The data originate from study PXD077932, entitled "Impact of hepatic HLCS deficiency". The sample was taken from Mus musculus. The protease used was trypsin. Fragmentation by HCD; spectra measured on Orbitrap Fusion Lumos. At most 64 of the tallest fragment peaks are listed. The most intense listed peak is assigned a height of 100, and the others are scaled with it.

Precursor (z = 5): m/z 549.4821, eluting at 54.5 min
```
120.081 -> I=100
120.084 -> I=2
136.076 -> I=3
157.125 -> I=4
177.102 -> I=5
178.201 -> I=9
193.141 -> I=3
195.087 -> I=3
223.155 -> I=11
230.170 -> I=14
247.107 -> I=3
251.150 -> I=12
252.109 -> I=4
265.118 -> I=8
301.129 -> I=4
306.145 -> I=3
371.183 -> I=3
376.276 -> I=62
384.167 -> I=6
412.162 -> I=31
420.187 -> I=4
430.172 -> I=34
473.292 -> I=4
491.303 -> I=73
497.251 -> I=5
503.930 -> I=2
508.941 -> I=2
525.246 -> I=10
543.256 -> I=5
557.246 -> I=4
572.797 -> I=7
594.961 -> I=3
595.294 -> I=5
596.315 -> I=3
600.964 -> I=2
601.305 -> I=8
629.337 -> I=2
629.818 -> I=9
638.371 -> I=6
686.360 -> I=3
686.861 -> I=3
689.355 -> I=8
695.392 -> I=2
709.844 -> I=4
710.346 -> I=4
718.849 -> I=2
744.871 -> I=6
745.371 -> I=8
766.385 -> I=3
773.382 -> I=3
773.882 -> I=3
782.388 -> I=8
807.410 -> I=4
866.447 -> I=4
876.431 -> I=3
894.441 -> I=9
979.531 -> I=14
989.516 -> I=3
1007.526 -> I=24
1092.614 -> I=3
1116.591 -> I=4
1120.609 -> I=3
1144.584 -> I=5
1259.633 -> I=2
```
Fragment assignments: 376.276 y1 +K(tmt) | 491.303 y2 +D | 638.371 y3 +F | 695.392 y4 +G | 430.172 b3 +EYH | 543.256 b4 +L | 718.849 b12++ | 600.964 b16+++ | 473.292 y2-H2O | 689.355 y11-NH3++ | 412.162 b3-H2O | 525.246 b4-H2O | 709.844 b12-H2O++ | 766.385 b13-H2O++ | 265.118 a2 | 195.087 HG internal | 223.155 HL-CO internal | 251.150 HL internal | 252.109 HGG internal | 301.129 YH internal | 306.145 GFT internal | 596.315 PVNRE internal | 120.081 Imm-F | 136.076 Imm-Y | 230.170 intact tag | 710.346 b12-H2O++ isotope
Match: EYHLPVNREPNSLHGGFTGFDK(tmt) (90%)
Elemental formula: C121[13C]4H184N33[15N]O36
Calculated mass: 2742.3717 Da
Explained intensity: 67%
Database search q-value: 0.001
Organism: Mus musculus
Observed mass: 2742.374 Da
Order not fixed by the main ion series: E1-H3, P5-S12, L13-G16, F17-T18